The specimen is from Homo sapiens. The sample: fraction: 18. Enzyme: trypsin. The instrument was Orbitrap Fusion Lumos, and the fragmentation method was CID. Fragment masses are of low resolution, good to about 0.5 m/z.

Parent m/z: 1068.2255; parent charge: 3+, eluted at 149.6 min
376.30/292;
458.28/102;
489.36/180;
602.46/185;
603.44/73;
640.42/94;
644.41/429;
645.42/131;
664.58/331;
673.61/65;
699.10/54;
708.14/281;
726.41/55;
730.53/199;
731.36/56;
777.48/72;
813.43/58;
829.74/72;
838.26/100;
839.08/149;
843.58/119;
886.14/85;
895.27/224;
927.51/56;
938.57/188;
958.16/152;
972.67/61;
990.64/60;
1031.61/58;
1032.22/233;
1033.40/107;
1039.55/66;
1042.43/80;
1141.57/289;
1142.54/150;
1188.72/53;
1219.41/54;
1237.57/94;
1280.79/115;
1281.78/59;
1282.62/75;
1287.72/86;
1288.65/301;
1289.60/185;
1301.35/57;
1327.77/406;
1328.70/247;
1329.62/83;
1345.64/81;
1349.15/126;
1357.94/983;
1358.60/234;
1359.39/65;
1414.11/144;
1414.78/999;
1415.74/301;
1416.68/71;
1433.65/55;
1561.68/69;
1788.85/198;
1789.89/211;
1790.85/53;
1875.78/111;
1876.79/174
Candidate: [TMT6plex]-EVWPEGDVFGSQDISPEEEIQLLK[TMT6plex]
Estimated confidence: 0.99
Modifications: a TMT 6/10/11-plex tag on the N-terminus and a TMT 6/10/11-plex tag on K24; Calculated mass: 3201.6487 Da; Explained intensity: 77%; Bonds covered: 16 of 23; From protein: Protein timeless homolog (TIMELESS, Q9UNS1); Protein's organism: Homo sapiens; Observed mass: 3201.655 Da
Fragment matches: 1414.78 y(10), 1357.94 b(22)(2+), 644.41 b(3), 1327.77 y(9), 664.58 y(9)(2+), 1288.65 b(9), 1415.74 y(10) M+1, 376.30 y(1), 1141.57 b(8), 708.14 y(10)(2+), 1328.70 y(9) M+1, 895.27 b(14)(2+), 1789.89 b(14) M+1, 730.53 y(4), 1788.85 b(14), 938.57 b(15)(2+), 602.46 y(3), 1289.60 b(9) M+1, 489.36 y(2), 958.16 y(15)(2+), 1142.54 b(8) M+1, 645.42 b(3) M+1, 1349.15 b(22)-H2O(2+) or b(22)-NH3(2+), 843.58 y(5), 1875.78 b(15), 458.28 b(2), 838.26 b(13)(2+), 1237.57 b(20)(2+), 886.14 y(13)(2+) or b(14)-H2O(2+), 1345.64 b(10), 1042.43 b(7), 603.44 y(3) M+1, 972.67 y(6), 1031.61 y(16)(2+), 1301.35 b(21)(2+), 731.36 y(4) M+1, 927.51 b(6)